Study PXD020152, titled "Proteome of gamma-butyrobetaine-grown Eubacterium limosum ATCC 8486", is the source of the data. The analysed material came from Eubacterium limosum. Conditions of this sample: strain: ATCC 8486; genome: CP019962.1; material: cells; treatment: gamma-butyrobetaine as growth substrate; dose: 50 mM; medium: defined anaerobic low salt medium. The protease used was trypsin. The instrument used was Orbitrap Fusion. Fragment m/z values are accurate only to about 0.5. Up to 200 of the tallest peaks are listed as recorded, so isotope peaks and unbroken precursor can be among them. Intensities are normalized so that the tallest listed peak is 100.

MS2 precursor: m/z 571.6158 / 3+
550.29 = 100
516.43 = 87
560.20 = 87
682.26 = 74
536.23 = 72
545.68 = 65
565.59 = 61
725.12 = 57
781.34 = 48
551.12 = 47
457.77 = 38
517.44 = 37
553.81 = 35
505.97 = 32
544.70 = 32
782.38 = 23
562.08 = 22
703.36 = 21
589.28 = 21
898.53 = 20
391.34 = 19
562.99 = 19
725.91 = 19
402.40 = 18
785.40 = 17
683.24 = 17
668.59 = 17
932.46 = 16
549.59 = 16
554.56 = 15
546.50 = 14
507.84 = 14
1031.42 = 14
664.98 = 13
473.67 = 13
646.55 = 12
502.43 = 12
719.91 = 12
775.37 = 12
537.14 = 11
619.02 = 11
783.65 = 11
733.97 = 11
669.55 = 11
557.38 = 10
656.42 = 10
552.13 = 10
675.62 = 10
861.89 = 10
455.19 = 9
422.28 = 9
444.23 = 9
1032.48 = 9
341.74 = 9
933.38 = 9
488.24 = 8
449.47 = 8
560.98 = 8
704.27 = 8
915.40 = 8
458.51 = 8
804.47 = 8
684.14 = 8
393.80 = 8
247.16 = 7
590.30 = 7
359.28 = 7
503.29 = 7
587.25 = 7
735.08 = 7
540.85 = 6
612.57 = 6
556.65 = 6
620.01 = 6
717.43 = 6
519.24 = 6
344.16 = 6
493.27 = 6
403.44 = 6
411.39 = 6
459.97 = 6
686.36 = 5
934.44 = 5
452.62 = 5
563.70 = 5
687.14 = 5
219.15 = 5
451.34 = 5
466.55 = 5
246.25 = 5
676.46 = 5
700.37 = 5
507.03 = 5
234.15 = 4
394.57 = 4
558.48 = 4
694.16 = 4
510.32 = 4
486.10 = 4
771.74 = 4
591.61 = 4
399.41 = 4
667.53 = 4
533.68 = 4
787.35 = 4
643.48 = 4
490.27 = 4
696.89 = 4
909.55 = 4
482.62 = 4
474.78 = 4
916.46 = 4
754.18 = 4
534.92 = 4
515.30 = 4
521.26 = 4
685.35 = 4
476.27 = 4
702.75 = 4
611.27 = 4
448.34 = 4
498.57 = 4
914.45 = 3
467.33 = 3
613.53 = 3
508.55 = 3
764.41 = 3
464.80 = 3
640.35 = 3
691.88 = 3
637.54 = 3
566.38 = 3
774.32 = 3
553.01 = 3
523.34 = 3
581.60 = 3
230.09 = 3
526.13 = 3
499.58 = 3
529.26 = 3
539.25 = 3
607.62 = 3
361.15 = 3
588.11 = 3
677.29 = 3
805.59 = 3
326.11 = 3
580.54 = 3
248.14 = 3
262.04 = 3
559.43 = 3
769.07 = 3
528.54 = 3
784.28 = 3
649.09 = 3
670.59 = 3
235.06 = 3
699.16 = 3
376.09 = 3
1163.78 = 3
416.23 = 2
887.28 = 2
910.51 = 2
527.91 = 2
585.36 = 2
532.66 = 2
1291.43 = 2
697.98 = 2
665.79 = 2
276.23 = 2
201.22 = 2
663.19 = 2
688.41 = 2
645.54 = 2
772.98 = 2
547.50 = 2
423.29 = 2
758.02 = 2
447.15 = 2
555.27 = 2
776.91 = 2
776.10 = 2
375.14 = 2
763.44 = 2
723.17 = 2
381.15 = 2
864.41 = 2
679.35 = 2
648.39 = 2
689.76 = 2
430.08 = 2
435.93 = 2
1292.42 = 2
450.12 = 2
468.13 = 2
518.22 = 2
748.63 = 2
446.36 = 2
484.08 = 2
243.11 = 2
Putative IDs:
1. FVNDLNTQVMEFQK (0.99)
Modified residues: none
Chemical formula: C76H117N19O24S
Calculated monoisotopic mass: 1711.8240 Da
Error: +0.9 ppm
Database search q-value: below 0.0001
Residues whose order the peaks leave open: F1-V2, M10-E11, Q13-K14
Peak identities: a2 (219.15), b2 (247.16), y5 2+ (341.74), b3 (361.15), y6 2+ (391.34), y3 (422.28), y3 13C (423.29), y7 2+ (455.19), b8-H2O 2+ (457.77), b4 (476.27), y8 2+ (505.97), b9 2+ (516.43), parent-H2O 3+ (565.59), b5 (589.28), b5 13C (590.30), b11 2+ (646.55), y5 (682.26), y5 13C (683.24), b6 (703.36), b6 13C (704.27), b12 2+ (719.91), y12 2+ (733.97), y6 (781.34), y6 13C (782.38), y13 2+ or b13 2+ (783.65), b8 (932.46), b8 13C (933.38), b9 (1031.42), b9 13C (1032.48)